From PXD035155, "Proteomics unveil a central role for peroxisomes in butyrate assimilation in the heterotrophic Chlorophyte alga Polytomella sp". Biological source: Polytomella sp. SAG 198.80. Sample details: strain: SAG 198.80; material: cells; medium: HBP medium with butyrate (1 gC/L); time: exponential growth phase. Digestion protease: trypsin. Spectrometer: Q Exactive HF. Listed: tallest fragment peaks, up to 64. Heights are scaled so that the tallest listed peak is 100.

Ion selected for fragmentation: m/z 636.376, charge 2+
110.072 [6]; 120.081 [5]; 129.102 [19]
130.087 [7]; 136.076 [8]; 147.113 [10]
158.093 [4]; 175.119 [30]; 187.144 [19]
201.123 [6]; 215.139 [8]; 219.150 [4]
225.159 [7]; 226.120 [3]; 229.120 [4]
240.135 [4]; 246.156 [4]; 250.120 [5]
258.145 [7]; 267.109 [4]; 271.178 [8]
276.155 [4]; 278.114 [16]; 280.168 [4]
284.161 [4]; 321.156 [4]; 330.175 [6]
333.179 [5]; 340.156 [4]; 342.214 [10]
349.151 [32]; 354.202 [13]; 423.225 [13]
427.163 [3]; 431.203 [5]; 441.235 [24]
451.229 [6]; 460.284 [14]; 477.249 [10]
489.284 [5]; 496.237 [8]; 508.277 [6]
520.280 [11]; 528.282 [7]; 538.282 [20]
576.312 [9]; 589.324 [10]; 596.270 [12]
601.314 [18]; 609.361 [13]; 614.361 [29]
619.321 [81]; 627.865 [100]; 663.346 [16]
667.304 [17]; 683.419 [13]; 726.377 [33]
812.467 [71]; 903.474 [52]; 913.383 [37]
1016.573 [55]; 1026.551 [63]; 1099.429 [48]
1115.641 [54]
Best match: RVLTAAAEITAR - almost certain
Elemental formula: C54H98N18O17; Order not shown by the fragments: L3-A7, I9-T10
Annotated peaks: {"158.093": "y1-NH3+", "175.119": "y1+", "246.156": "y2+", "330.175": "y3-NH3+", "342.214": "b7++", "460.284": "y4+", "589.324": "y5+", "627.865": "precursor-NH3++", "683.419": "b7+", "812.467": "b8+", "1016.573": "y10+", "1115.641": "y11+"}